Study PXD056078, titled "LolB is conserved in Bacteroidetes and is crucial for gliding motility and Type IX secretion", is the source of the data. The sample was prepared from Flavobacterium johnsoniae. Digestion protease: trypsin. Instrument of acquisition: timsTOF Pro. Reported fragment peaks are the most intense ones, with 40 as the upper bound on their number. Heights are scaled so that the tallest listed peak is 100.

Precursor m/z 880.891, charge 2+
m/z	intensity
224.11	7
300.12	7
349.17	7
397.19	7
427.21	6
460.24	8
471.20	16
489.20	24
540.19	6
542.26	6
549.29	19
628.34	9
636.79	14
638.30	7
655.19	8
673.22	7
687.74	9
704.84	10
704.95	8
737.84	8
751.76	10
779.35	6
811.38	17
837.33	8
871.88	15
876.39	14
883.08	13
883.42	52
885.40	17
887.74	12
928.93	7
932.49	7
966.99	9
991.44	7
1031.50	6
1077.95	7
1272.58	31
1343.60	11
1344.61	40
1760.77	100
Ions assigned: 349.17 [y3], 397.19 [PQGN internal], 471.20 [b5-H2O], 549.29 [y5], 636.79 [y12++], 779.35 [y7], 871.88 [parent-H2O++], 876.39 [y8], 885.40 [b9], 1272.58 [y12], 1343.60 [y13], 1760.77 [parent]
Interpretation: SGSWAPQGNPDDSIDKS, probability 90%
Theoretical neutral mass: 1759.7649 Da | Bond coverage: 6 of 16 | Source protein: Hypothetical lipoprotein (Fjoh_1034, A5FL42) | Residues: 65-81 | Protein's organism: Flavobacterium johnsoniae | Measured neutral mass: 1759.767 Da | Peptide ends: one end was not made by the enzyme | Stretches of unproven order: S1-W4, P6-N9, S13-I14, D15-S17